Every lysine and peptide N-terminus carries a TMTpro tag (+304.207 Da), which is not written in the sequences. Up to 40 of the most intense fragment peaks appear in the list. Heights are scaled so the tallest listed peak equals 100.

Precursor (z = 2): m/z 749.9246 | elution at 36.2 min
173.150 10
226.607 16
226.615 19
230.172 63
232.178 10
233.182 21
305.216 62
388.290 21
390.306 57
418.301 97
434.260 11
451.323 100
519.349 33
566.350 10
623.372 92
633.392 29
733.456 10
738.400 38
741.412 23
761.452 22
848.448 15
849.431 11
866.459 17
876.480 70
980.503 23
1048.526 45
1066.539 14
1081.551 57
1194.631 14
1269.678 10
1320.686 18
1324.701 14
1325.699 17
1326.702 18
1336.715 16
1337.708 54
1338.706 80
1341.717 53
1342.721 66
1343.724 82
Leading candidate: ITNQDGDK (confidence 99%)
Modified residues: only the fixed ones; Precursor mass error: +4.2 ppm; Cleavages seen: 7 of 7; Protein: Sodium-coupled neutral amino acid symporter 1 (Slc38a1, Q8K2P7); Residues: 439-446; Measured neutral mass: 1497.835 Da
Labelled peaks: cleaved tag at 305.216 | a1 at 390.306 | b1 at 418.301 | y1 at 451.323 | b2 at 519.349 | y2 at 566.350 | y3 at 623.372 | b3 at 633.392 | a4 at 733.456 | y4 at 738.400 | prec-NH3++ at 741.412 | b4 at 761.452 | y5-H2O at 848.448 | y5-NH3 at 849.431 | y5 at 866.459 | b5 at 876.480 | y6 at 980.503 | b7 at 1048.526 | y7 at 1081.551

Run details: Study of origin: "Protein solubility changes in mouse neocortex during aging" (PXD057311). Organism of origin: Mus musculus. The sample was digested using trypsin. Fragmentation was carried out by HCD, with Orbitrap Exploris 480 as the instrument.